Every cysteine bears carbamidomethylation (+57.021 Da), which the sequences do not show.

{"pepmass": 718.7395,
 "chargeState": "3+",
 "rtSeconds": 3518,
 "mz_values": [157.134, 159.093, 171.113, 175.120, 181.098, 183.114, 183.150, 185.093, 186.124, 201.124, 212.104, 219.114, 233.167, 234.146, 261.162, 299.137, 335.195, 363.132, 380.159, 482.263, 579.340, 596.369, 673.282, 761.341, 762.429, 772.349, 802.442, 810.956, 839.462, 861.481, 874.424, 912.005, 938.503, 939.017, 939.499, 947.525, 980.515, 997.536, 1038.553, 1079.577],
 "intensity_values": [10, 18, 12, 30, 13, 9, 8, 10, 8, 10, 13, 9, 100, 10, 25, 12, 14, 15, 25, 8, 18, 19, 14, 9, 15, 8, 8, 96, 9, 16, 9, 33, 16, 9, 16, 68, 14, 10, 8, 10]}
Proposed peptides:
#1 FLATTPNSLLVSWQPPRAR 0.90
Mods: none
Calculated monoisotopic mass: 2153.1746 Da
Precursor mass error: +10.3 ppm
Intensity explained: 70%
Measured neutral mass: 2153.197 Da
Ions assigned: y1 = 175.120 | y5 = 596.369 | y8 = 997.536 | y13 2+ = 762.429 | y14 2+ = 810.956 | y15 2+ = 861.481 | y16 2+ = 912.005 | y17 2+ = 947.525 | b2 = 261.162 | y5-NH3 = 579.340 | y8-NH3 = 980.515 | y9-NH3 = 1079.577 | y14-NH3 2+ = 802.442 | y17-NH3 2+ = 939.017 | a2 = 233.167 | internal SL-H2O = 183.114 | internal SL = 201.124 | internal PN = 212.104 | internal PNS = 299.137 | immonium W = 159.093

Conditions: Organism: Homo sapiens. The sample: strain: MDA-MB-231; material: conditioned medium (secretome); health: breast cancer; time: 48 h conditioning. The digestion used trypsin. Instrument: Q Exactive HF.